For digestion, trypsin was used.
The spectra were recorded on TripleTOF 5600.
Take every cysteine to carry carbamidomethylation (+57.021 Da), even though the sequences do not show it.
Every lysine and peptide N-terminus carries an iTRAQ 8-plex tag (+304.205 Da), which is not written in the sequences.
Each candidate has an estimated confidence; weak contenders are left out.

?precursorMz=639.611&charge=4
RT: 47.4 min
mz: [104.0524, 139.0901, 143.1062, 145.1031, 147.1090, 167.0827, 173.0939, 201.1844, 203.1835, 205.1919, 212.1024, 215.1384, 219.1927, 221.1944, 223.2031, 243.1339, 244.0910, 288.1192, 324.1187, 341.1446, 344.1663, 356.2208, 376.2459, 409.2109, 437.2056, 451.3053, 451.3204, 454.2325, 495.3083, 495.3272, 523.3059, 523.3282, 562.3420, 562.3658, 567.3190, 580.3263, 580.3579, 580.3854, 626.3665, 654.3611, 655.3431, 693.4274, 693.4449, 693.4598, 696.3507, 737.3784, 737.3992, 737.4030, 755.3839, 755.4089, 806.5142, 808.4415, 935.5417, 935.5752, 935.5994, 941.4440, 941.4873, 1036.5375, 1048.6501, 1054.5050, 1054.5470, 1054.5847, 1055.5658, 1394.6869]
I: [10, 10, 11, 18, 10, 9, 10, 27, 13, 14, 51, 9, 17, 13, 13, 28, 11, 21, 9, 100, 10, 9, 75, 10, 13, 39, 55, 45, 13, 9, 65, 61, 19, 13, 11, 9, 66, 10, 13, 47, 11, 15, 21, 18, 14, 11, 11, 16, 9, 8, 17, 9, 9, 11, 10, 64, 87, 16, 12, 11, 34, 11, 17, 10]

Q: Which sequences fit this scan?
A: AFMTADLPNELIELLEK
Probability: 99%
Could also be: none in contention

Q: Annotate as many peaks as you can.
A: 104.0524 = imm. M | 173.0939 = int TA | 212.1024 = int PN | 215.1384 = int EL-CO | 243.1339 = int EL | 244.0910 = int NE | 288.1192 = int TAD | 341.1446 = int PNE | 356.2208 = int ELI | 376.2459 = b1 | 451.3204 = y1 | 454.2325 = int LPNE | 495.3272 = a2 | 523.3282 = b2 | 562.3420 = y2-H2O | 580.3579 = y2 | 626.3665 = a3 | 654.3611 = b3 | 693.4449 = y3 | 737.3992 = b4-H2O | 755.4089 = b4 | 806.5142 = y4 | 808.4415 = b5-H2O | 935.5752 = y5 | 941.4873 = b6 | 1036.5375 = b7-H2O | 1048.6501 = y6 | 1054.5470 = b7 | 1394.6869 = b10

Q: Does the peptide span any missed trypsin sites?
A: None were missed.

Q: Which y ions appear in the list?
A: y1, y2, y3, y4, y5 and y6.

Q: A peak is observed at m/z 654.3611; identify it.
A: m/z: 654.3611 | Ion: b3 | Description: the first 3 residues (AFM), charge 1+